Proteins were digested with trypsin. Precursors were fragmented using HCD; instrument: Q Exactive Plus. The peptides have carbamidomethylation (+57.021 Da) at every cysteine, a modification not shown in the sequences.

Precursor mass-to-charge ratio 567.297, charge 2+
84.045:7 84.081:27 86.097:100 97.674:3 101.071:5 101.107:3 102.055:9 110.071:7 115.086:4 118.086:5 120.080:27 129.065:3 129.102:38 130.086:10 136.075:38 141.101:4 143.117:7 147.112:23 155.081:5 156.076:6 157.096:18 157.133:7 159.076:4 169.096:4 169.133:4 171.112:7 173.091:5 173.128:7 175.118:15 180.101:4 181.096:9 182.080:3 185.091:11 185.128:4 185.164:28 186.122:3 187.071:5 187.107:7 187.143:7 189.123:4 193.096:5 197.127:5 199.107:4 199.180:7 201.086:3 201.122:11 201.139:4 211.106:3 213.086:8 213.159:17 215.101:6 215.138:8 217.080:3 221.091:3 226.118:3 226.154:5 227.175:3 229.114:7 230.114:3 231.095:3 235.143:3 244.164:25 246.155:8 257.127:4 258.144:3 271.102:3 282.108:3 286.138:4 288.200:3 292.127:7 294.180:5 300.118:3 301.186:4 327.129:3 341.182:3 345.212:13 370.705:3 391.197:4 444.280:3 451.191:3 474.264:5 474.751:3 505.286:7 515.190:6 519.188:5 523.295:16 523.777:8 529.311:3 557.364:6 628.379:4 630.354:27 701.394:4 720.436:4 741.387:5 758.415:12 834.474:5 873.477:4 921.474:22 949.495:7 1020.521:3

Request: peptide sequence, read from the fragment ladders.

The uncharged mass of the precursor at m/z 567.297 (2+) is 1132.579 Da.

y ions in order from the C-terminus, measured from water plus a proton (19.018):
y1 147.112: +128.094 = K
y2 244.164: +97.052 = P
y3 345.212: +101.048 = T
y4 444.280: +99.068 = V
y5 557.364: +113.084 = L/I
y7 834.474: +277.110 = possibly N + Y (order not shown)
y8 949.495: +115.021 = D
Gap between the last y ion and the whole peptide (MH+): 184.09 = possibly P + S (order not shown)

The b series goes from the N-terminus, and its starting value is a proton (1.007):
b2 185.091: +184.084 = possibly P + S (order not shown)
b3 300.118: +115.027 = D

Combined: {184.084}D{277.110}LVTPK. These steps give only the mass of each gap. Any L could be I.

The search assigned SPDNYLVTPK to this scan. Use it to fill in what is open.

The gap of 184.084 is SP, calculated 184.085.
The gap of 277.110 is NY, calculated 277.106.
Calculated mass 1132.576 Da; observed 1132.579 Da.

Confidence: almost certain
What each peak is:
  86.097 imm. L/I
  136.075 imm. Y
  129.102 y1-18
  84.081 imm. K-17
  244.164 y2
  147.112 y1
  157.096 a2
  345.212 y3
  185.091 b2
  130.086 y1-17
  523.777 y9^2
  949.495 y8
  557.364 y5
  226.154 y2-18
  834.474 y7
  391.197 int. NYL
  300.118 b3
  282.108 b3-18
  444.280 y4
  101.107 imm. K
  327.129 int. PDN